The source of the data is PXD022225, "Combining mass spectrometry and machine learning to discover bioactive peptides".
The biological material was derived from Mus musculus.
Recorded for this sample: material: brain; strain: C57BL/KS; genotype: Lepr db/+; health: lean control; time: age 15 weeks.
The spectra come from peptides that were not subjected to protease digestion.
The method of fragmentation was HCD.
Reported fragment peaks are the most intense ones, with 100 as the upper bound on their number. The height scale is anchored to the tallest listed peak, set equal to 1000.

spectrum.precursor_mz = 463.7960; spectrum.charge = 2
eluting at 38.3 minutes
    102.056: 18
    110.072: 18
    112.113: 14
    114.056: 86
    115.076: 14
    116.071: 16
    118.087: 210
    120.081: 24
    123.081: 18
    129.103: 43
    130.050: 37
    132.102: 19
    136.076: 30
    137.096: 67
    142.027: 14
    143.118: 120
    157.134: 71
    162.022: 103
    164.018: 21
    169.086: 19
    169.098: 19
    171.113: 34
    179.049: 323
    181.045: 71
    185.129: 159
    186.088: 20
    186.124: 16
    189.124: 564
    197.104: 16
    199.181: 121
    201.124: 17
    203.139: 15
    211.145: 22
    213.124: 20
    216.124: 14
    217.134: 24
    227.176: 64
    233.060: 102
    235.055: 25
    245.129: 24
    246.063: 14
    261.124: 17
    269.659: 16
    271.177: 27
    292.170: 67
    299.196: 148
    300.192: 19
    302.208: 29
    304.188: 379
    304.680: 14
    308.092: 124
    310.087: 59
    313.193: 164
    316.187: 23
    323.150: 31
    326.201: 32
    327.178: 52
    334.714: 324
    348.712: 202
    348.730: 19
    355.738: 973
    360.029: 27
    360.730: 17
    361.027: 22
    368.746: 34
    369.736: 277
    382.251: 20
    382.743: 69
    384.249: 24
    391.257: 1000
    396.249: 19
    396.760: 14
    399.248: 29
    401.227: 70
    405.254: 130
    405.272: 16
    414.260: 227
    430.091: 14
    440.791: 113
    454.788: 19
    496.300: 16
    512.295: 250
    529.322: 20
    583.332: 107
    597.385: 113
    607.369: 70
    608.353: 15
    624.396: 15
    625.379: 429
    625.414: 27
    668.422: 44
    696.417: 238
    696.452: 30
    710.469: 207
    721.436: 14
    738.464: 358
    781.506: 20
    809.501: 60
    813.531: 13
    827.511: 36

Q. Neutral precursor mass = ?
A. Result 925.577 Da; calc: (m/z − 1.00728) × 2.

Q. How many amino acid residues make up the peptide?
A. 9 residues.

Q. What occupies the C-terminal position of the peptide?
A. Valine, i.e. V.

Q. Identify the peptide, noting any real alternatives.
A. [Acetyl]-AGRGKLIAV, 99%

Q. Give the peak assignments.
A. y1 (118.087); y2 (189.124); y3 (302.208); y8 (813.531); b1 (114.056); b3 (327.178); b5 (512.295); b6 (625.379); b6^2+ (313.193); b7 (738.464); b7^2+ (369.736); b8 (809.501); b8^2+ (405.254); y2-18 (171.113); b6-18 (607.369); b6-17 (608.353); b6-18^2+ (304.188); b6-17^2+ (304.680); b7-17 (721.436); b7-18^2+ (360.730); b8-18^2+ (396.249); a6 (597.385); a7 (710.469); a8 (781.506); precursor-18^2+ (454.788); int GRGK (399.248)

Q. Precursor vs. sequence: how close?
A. The deviation from the calculated m/z of 463.7927 is +7.1 ppm.

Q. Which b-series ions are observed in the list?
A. b1, b3, b5, b6, b7 and b8.

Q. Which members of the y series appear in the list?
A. y1, y2, y3 and y8.